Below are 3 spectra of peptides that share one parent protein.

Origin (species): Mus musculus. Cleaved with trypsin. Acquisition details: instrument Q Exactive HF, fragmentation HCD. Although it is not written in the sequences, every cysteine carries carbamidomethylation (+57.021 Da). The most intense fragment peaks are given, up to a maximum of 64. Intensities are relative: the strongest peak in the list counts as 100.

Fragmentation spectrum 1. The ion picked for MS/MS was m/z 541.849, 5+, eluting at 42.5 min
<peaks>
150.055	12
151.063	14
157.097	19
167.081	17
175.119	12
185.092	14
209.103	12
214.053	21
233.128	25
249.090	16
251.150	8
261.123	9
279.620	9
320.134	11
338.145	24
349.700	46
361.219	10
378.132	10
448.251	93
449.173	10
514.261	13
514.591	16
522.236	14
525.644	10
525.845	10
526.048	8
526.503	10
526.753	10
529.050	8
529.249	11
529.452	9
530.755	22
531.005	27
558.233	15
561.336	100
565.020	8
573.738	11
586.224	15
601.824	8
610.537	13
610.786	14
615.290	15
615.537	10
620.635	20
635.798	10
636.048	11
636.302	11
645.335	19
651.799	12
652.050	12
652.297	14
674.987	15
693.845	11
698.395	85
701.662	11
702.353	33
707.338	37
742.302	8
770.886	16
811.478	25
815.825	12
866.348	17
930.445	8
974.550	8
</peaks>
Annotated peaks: 175.119 = y1 | 361.219 = y3 | 448.251 = y4 | 561.336 = y5 | 698.395 = y6 | 349.700 = y6²⁺ | 811.478 = y7 | 974.550 = y8 | 601.824 = y10²⁺ | 645.335 = y11²⁺ | 702.353 = y12²⁺ | 770.886 = y13²⁺ | 514.261 = y13³⁺ | 930.445 = y16²⁺ | 620.635 = y16³⁺ | 674.987 = y17³⁺ | 707.338 = y18³⁺ | 249.090 = b2 | 378.132 = b3 | 449.173 = b4 | 586.224 = b5 | 866.348 = b15²⁺ | 693.845 = y12-NH3²⁺ | 185.092 = b2-CH4SO | 558.233 = a5 | 529.050 = parent-CH4SO⁵⁺ | 209.103 = int AH | 233.128 = int PY-CO | 251.150 = int LH | 261.123 = int PY | 320.134 = int EAH-H2O | 338.145 = int EAH | 514.591 = y13³⁺ iso1 | 529.249 = parent-CH4SO⁵⁺ iso1 | 529.452 = parent-CH4SO⁵⁺ iso2
Top candidate: TM(+15.99)EAHPYSTMHNSNNYLHLSVSR (99%)

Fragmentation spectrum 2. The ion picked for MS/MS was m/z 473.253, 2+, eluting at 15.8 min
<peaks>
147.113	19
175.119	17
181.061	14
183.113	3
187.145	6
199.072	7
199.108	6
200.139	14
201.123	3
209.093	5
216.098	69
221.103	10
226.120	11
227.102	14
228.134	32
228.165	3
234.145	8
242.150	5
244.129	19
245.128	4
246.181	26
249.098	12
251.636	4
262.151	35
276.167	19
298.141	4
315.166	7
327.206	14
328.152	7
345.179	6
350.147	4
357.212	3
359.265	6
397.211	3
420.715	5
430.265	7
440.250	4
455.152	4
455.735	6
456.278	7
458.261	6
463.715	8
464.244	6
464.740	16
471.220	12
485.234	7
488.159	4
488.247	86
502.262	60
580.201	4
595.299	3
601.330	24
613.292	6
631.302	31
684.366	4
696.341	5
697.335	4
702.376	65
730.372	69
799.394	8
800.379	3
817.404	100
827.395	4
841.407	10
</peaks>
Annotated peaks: 175.119 = y1 | 262.151 = y2 | 488.247 = y4 | 601.330 = y5 | 702.376 = y6 | 817.404 = y7 | 244.129 = b2 | 345.179 = b3 | 458.261 = b4 | 471.220 = y4-NH3 | 799.394 = y7-H2O | 800.379 = y7-NH3 | 226.120 = b2-H2O | 227.102 = b2-NH3 | 328.152 = b3-NH3 | 440.250 = b4-H2O | 430.265 = a4 | 464.244 = parent-H2O²⁺ | 464.740 = parent-NH3²⁺
Top candidate: KDTLPESR (99%)

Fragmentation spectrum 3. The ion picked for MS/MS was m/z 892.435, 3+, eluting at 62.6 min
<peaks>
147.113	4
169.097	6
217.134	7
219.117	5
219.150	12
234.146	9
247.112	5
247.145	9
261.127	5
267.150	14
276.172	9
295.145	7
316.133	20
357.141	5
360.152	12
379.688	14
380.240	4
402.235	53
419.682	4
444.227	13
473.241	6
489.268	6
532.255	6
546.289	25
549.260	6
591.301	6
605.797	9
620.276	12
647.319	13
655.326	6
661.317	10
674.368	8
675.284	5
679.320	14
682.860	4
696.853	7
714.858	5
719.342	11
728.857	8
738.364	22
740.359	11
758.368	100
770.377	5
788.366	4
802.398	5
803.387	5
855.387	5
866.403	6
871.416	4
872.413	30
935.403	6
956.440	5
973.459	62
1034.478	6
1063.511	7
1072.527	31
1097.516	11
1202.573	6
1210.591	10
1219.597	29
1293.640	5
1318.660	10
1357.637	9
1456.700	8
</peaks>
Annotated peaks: 147.113 = y1 | 234.146 = y2 | 402.235 = y4 | 489.268 = y5 | 546.289 = y6 | 661.317 = y7 | 758.368 = y8 | 379.688 = y8²⁺ | 872.413 = y9 | 973.459 = y10 | 1072.527 = y11 | 1219.597 = y12 | 1318.660 = y13 | 295.145 = b2 | 738.364 = b6 | 1097.516 = b9 | 549.260 = b9²⁺ | 1210.591 = b10 | 605.797 = b10²⁺ | 1357.637 = b11 | 679.320 = b11²⁺ | 1456.700 = b12 | 728.857 = b12²⁺ | 740.359 = y8-H2O | 855.387 = y9-NH3 | 956.440 = y10-NH3 | 1202.573 = y12-NH3 | 1034.478 = y19-NH3²⁺ | 674.368 = b6-CH4SO | 1293.640 = b11-CH4SO | 267.150 = a2 | 169.097 = int PA | 219.117 = int M(+15.99)V-CO | 219.150 = int VF-CO | 247.112 = int M(+15.99)V | 247.145 = int VF | 261.127 = int LM(+15.99) | 276.172 = int FK | 316.133 = int PAM(+15.99) | 357.141 = int PDGS | 444.227 = int KPAM(+15.99) | 473.241 = int PFDL | 620.276 = int PFDLM(+15.99) | 675.284 = int PAM(+15.99)PFD | 719.342 = int PFDLM(+15.99)V
Top candidate: FFKPAM(+15.99)PFDLM(+15.99)VFVTNPDGSPASK (99%)

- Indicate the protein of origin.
  Complement C3 (C3, P01027).